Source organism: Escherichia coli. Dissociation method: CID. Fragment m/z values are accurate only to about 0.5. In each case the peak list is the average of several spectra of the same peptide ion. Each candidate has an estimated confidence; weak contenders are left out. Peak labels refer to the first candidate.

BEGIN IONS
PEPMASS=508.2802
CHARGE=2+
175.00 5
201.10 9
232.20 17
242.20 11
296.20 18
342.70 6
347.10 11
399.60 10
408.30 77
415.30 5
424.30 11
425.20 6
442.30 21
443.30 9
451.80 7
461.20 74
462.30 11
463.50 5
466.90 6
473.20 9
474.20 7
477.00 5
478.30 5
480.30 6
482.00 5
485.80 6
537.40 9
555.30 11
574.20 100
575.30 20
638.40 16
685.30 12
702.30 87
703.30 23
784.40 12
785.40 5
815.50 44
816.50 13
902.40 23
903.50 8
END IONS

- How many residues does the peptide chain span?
  The peptide has 9 residues.

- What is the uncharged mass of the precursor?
  The calculation (m/z − 1.00728) × 2 returns 1014.546 Da.

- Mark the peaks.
  175.00 [y1+]; 201.10 [b2+]; 232.20 [y2+]; 296.20 [b3-H2O+]; 342.70 [y6-H2O++]; 347.10 [y3+]; 408.30 [y7++]; 424.30 [b4-H2O+]; 442.30 [b4+]; 443.30 [b4+ iso1]; 451.80 [y8++]; 461.20 [y4+]; 462.30 [y4+ iso1]; 537.40 [b5-H2O+]; 555.30 [b5+]; 574.20 [y5+]; 575.30 [y5+ iso1]; 685.30 [y6-NH3+]; 702.30 [y6+]; 703.30 [y6+ iso1]; 784.40 [b7+]; 785.40 [b7+ iso1]; 815.50 [y7+]; 816.50 [y7+ iso1]; 902.40 [y8+]; 903.50 [y8+ iso1]

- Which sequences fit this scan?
  ISIQLNDGR (99%)

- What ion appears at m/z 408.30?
  mz=408.30; ion=y7++; description=the last 7 residues (IQLNDGR), charge 2+

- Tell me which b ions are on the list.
  b2, b4, b5 and b7.

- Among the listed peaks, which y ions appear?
  y1, y2, y3, y4, y5, y6, y7 and y8.

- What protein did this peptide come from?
  Periplasmic pH-dependent serine endoprotease DegQ (degQ, P39099), residues 117 to 125.